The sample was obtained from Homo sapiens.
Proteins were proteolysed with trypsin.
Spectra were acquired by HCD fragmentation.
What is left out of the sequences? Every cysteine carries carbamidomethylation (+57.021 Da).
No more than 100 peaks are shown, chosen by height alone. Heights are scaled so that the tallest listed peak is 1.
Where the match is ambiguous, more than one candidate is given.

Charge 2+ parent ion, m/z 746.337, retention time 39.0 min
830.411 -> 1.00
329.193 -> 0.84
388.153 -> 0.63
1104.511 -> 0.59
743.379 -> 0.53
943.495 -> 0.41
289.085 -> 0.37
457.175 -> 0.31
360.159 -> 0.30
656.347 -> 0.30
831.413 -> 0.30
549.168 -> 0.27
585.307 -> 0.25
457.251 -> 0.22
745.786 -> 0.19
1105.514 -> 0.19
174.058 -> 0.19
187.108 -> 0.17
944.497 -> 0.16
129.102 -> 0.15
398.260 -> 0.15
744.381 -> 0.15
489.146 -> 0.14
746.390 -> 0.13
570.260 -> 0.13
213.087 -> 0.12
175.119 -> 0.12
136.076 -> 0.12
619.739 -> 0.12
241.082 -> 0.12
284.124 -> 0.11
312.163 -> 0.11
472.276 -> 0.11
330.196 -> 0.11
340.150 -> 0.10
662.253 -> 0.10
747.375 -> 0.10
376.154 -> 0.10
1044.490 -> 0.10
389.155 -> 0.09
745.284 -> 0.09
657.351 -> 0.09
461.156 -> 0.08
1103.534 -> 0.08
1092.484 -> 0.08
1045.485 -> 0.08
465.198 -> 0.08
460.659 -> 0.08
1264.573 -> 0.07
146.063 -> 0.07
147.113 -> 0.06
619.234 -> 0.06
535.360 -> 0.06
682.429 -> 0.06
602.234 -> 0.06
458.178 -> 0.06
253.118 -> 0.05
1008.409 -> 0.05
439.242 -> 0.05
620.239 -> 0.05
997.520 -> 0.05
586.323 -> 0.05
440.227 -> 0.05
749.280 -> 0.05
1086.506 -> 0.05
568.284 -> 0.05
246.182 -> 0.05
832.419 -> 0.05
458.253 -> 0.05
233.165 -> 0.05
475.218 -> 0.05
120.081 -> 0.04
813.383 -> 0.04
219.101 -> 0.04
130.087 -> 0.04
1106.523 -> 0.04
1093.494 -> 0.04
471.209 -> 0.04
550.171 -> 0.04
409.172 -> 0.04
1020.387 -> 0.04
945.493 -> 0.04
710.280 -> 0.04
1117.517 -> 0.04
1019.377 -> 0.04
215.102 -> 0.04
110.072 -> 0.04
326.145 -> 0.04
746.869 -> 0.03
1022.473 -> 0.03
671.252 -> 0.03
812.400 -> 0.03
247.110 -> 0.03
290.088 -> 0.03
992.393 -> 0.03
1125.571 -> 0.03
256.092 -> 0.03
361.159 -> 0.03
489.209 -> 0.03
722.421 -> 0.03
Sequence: [+43.0058]-MDVCLSSAQQPGR (prob. 99%)
Modified residues: carbamylation on the N-terminus
Matched intensity: 40%
Bonds covered: 9 of 12
Taxon: Homo sapiens
Observed mass: 1490.659 Da
Residues whose order the peaks leave open: M1-V3, P11-G12
What each peak is:
ion	m/z
y1 +R	175.119
y3 +PG	329.193
y4 +Q	457.251
y5 +Q	585.307
y6 +A	656.347
y7 +S	743.379
y8 +S	830.411
y9 +L	943.495
y10 +C	1103.534
y3-NH3	312.163
y4-H2O	439.242
y4-NH3	440.227
y5-NH3	568.284
y8-H2O	812.400
y8-NH3	813.383
y10-NH3	1086.506
y3 iso1	330.196
y4 iso1	458.253
y6 iso1	657.351
y7 iso1	744.381
y8 iso1	831.413
y8 iso2	832.419
y9 iso1	944.497
y9 iso2	945.493